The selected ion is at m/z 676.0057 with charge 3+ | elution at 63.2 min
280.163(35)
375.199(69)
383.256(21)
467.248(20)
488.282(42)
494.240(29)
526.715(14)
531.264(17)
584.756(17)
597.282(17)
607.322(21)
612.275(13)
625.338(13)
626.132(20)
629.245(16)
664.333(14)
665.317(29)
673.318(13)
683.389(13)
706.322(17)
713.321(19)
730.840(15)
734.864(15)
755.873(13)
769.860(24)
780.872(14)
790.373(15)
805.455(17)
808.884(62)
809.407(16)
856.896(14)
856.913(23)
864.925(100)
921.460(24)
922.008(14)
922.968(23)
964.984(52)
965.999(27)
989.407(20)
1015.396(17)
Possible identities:
1) PSIIGVNNHEC(cam)GFLLPMK	99%
PTMs: carbamidomethylation on C11
Molecular formula: C90H144N24O25S2
Intensity explained: 44%
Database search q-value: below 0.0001
Precursor neutral mass: 2024.995 Da
Matched peaks:
280.163(35) (b3-H2O)
375.199(69) (y3)
383.256(21) (internal IIGV)
467.248(20) (unknown)
488.282(42) (y4)
494.240(29) (unknown)
526.715(14) (unknown)
531.264(17) (b10 2+)
584.756(17) (unknown)
597.282(17) (unknown)
607.322(21) (unknown)
612.275(13) (unknown)
625.338(13) (unknown)
626.132(20) (unknown)
629.245(16) (unknown)
664.333(14) (unknown)
665.317(29) (unknown)
673.318(13) (y11 2+)
683.389(13) (unknown)
706.322(17) (unknown)
713.321(19) (b13 2+)
730.840(15) (unknown)
734.864(15) (unknown)
755.873(13) (unknown)
769.860(24) (b14 2+)
780.872(14) (unknown)
790.373(15) (unknown)
805.455(17) (y7)
808.884(62) (unknown)
809.407(16) (unknown)
856.896(14) (unknown)
856.913(23) (unknown)
864.925(100) (y15 2+)
921.460(24) (y16 2+)
922.008(14) (unknown)
922.968(23) (unknown)
964.984(52) (y17 2+)
965.999(27) (unknown)
989.407(20) (unknown)
1015.396(17) (unknown)

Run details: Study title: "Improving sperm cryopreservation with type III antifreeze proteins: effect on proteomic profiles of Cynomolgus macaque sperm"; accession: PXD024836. The sample: organism: Macaca fascicularis; material: sperm. Protease used: trypsin. Data acquired on timsTOF Pro.